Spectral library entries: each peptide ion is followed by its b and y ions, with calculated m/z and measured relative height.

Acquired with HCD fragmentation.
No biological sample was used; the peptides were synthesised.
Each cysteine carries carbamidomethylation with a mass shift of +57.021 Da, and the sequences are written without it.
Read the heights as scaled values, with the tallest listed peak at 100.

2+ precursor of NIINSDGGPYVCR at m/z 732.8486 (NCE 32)
1) 175.119|8 "y1"
2) 228.134|91 "b2"
3) 335.150|21 "y2"
4) 341.218|21 "b3"
5) 434.218|8 "y3"
6) 455.261|2 "b4"
7) 542.293|1 "b5"
8) 597.281|3 "y4"
9) 619.285|1 "y11 2+"
10) 694.334|21 "y5"
11) 751.356|13 "y6"
12) 808.377|69 "y7"
13) 923.404|26 "y8"
14) 1010.436|48 "y9"
15) 1124.479|100 "y10"
16) 1237.563|62 "y11"

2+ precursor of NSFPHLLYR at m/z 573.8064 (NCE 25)
1) 175.119|6 "y1"
2) 202.082|15 "b2"
3) 338.182|6 "y2"
4) 349.151|24 "b3"
5) 351.208|9 "y5 2+"
6) 399.735|36 "y6 2+"
7) 451.266|6 "y3"
8) 473.269|24 "y7 2+"
9) 516.785|10 "y8 2+"
10) 564.350|6 "y4"
11) 701.409|8 "y5"
12) 798.462|100 "y6"
13) 809.430|2 "b7"
14) 945.531|13 "y7"
15) 972.494|2 "b8"

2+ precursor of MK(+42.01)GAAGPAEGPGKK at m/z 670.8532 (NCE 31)
1) 147.113|2 "y1"
2) 302.153|42 "b2"
3) 328.165|1 "b7 2+"
4) 359.175|26 "b3"
5) 429.282|8 "y4"
6) 430.212|13 "b4"
7) 486.303|19 "y5"
8) 501.249|6 "b5"
9) 520.280|5 "y12 2+"
10) 558.270|2 "b6"
11) 605.333|23 "y13 2+"
12) 615.346|5 "y6"
13) 686.383|1 "y7"
14) 783.436|20 "y8"
15) 840.457|42 "y9"
16) 855.403|1 "b9"
17) 911.495|36 "y10"
18) 982.532|15 "y11"
19) 1039.553|100 "y12"
20) 1209.659|4 "y13"

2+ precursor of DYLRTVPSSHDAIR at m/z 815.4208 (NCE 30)
1) 175.119|16 "y1"
2) 279.098|5 "b2"
3) 359.240|40 "y3"
4) 392.182|1 "b3"
5) 474.267|2 "y4"
6) 548.283|5 "b4"
7) 578.791|3 "b10 2+"
8) 611.326|2 "y5"
9) 619.834|2 "y11 2+"
10) 636.304|15 "b11 2+"
11) 671.823|19 "b12 2+"
12) 676.376|4 "y12 2+"
13) 728.365|7 "b13 2+"
14) 748.399|6 "b6"
15) 757.907|100 "y13 2+"
16) 785.390|9 "y7"
17) 882.443|27 "y8"
18) 981.511|7 "y9"
19) 1019.516|3 "b9"
20) 1082.559|11 "y10"
21) 1156.575|4 "b10"
22) 1271.601|21 "b11"
23) 1455.723|5 "b13"

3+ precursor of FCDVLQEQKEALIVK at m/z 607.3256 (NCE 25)
1) 147.113|6 "y1"
2) 246.181|5 "y2"
3) 308.106|18 "b2"
4) 359.265|2 "y3"
5) 423.133|7 "b3"
6) 464.795|2 "y8 2+"
7) 522.202|4 "b4"
8) 529.316|2 "y9 2+"
9) 543.386|1 "y5"
10) 593.346|6 "y10 2+"
11) 635.286|1 "b5"
12) 649.888|18 "y11 2+"
13) 672.429|3 "y6"
14) 674.814|2 "b11 2+"
15) 699.422|17 "y12 2+"
16) 731.356|2 "b12 2+"
17) 756.935|100 "y13 2+"
18) 787.898|1 "b13 2+"
19) 800.524|2 "y7"
20) 836.951|44 "y14 2+"
21) 928.583|2 "y8"
22) 1057.625|2 "y9"
23) 1185.684|1 "y10"

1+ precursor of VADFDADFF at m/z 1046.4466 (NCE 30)
1) 171.113|27 "b2"
2) 286.140|100 "b3"
3) 313.155|20 "y2"
4) 433.208|20 "b4"
5) 548.235|40 "b5"
6) 619.272|15 "b6"
7) 734.299|22 "b7"

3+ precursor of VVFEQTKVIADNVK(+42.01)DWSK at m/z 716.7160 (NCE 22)
1) 147.113|5 "y1"
2) 199.144|28 "b2"
3) 234.145|5 "y2"
4) 346.213|2 "b3"
5) 402.716|1 "y6 2+"
6) 420.224|5 "y3"
7) 459.738|2 "y7 2+"
8) 466.266|2 "b8 2+"
9) 475.255|2 "b4"
10) 522.808|2 "b9 2+"
11) 535.251|8 "y4"
12) 552.770|2 "y9 2+"
13) 603.314|3 "b5"
14) 609.312|3 "y10 2+"
15) 615.840|6 "b11 2+"
16) 672.862|7 "b12 2+"
17) 704.361|2 "b6"
18) 705.357|33 "y5"
19) 722.396|8 "b13 2+"
20) 722.893|9 "y12 2+"
21) 773.417|9 "y13 2+"
22) 804.425|8 "y6"
23) 832.456|6 "b7"
24) 837.446|10 "y14 2+"
25) 901.968|14 "y15 2+"
26) 918.468|7 "y7"
27) 931.525|16 "b8"
28) 958.002|3 "b16 2+"
29) 975.502|100 "y16 2+"
30) 1025.036|5 "y17 2+"
31) 1033.495|12 "y8"
32) 1044.609|5 "b9"
33) 1104.532|16 "y9"
34) 1217.616|2 "y10"

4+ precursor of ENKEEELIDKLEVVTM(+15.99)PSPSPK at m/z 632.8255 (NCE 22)
1) 306.671|16 "y6 2+"
2) 380.189|6 "y7 2+"
3) 428.250|6 "y4"
4) 430.713|23 "y8 2+"
5) 556.961|3 "b14 3+"
6) 590.644|6 "b15 3+"
7) 612.335|100 "y6"
8) 639.656|3 "b16 3+"
9) 735.870|6 "b12 2+"
10) 759.371|10 "y7"
11) 785.404|29 "b13 2+"
12) 834.938|29 "b14 2+"
13) 860.418|10 "y8"
14) 885.462|10 "b15 2+"
15) 958.980|6 "b16 2+"
16) 959.487|10 "y9"

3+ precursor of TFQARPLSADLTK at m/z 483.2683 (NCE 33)
1) 147.113|30 "y1"
2) 248.160|34 "y2"
3) 249.123|12 "b2"
4) 361.245|20 "y3"
5) 422.742|3 "y8 2+"
6) 476.271|5 "y4"
7) 500.793|5 "y9 2+"
8) 536.311|46 "y10 2+"
9) 547.309|3 "y5"
10) 600.341|100 "y11 2+"
11) 604.320|3 "b5"
12) 634.341|8 "y6"
13) 673.875|22 "y12 2+"
14) 747.425|1 "y7"
15) 844.477|9 "y8"
16) 1087.553|3 "b10"
17) 1200.637|2 "b11"

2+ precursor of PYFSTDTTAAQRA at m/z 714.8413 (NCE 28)
1) 246.156|4 "y2"
2) 261.123|100 "b2"
3) 374.215|7 "y3"
4) 408.192|34 "b3"
5) 445.252|12 "y4"
6) 495.224|10 "b4"
7) 516.289|13 "y5"
8) 584.783|4 "y11 2+"
9) 596.271|3 "b5"
10) 617.337|14 "y6"
11) 666.315|4 "y12 2+"
12) 670.318|6 "b12 2+"
13) 711.298|10 "b6"
14) 718.384|29 "y7"
15) 812.346|2 "b7"
16) 833.411|27 "y8"
17) 934.459|32 "y9"
18) 1021.491|66 "y10"
19) 1168.559|87 "y11"
20) 1331.623|17 "y12"

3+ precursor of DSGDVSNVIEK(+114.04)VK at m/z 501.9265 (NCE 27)
1) 147.113|14 "y1"
2) 203.066|21 "b2"
3) 246.181|7 "y2"
4) 365.727|11 "y5 2+"
5) 375.115|12 "b4"
6) 474.183|13 "b5"
7) 488.319|21 "y3"
8) 515.798|6 "y8 2+"
9) 561.215|3 "b6"
10) 565.332|5 "y9 2+"
11) 617.362|100 "y4"
12) 622.846|3 "y10 2+"
13) 651.357|16 "y11 2+"
14) 675.258|20 "b7"
15) 694.873|4 "y12 2+"
16) 730.446|88 "y5"
17) 774.326|28 "b8"
18) 829.514|16 "y6"
19) 943.557|7 "y7"
20) 1030.589|11 "y8"